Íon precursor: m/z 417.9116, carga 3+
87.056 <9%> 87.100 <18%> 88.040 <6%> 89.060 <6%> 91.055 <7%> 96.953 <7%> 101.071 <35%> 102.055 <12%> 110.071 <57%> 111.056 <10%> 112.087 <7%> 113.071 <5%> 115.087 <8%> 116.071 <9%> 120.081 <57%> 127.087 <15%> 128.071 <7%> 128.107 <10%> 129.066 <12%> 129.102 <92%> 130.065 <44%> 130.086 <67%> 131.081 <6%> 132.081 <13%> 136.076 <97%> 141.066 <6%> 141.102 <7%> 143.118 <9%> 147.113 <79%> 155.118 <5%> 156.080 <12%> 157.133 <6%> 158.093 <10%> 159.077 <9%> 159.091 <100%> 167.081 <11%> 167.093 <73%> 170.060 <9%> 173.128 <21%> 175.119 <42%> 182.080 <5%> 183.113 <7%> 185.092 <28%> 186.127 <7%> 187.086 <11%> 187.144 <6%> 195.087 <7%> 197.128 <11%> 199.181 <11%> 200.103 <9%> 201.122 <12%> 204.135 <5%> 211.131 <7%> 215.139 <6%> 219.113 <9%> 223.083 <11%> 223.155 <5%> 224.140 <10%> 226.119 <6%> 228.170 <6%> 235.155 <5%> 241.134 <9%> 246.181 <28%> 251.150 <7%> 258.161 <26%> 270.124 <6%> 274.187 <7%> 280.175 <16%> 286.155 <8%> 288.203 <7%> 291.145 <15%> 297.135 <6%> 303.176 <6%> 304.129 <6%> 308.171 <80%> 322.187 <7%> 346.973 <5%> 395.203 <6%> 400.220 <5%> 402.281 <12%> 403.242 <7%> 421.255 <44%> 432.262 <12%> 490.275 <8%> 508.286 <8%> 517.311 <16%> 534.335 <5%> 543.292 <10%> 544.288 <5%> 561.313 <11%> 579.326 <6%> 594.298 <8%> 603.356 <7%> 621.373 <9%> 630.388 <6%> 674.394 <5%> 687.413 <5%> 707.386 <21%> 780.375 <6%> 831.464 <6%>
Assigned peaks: y1+ +K 147.113 | y2+ +V 246.181 | y3+ +W 432.262 | y7+ 831.464 | b3+ +LLH(cam) 421.255 | b3++ 211.131 | b4+ +L 534.335 | b5+ +S 621.373 | y1-H2O+ 129.102 | y1-NH3+ 130.086 | y2-H2O+ 228.170 | y4-NH3+ 543.292 | y9-NH3++ 561.313 | b3-H2O+ 403.242 | b5-H2O+ 603.356 | b6-H2O+ 674.394 | a2+ 199.181 | internal H(cam)LS 395.203 | internal LSAQ 400.220 | internal LH(cam)LS 508.286 | imm Q 101.071 | imm H 110.071 | imm W 159.091
Rank 1: LLH(cam)LSAQWVK
ID confidence: 0.50
Runners-up: (cam)-LLHLSAQWVK (0.20)
Observed mass: 1250.713 Da

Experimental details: The peptides come from proteins digested with trypsin. Method used for fragmentation: HCD.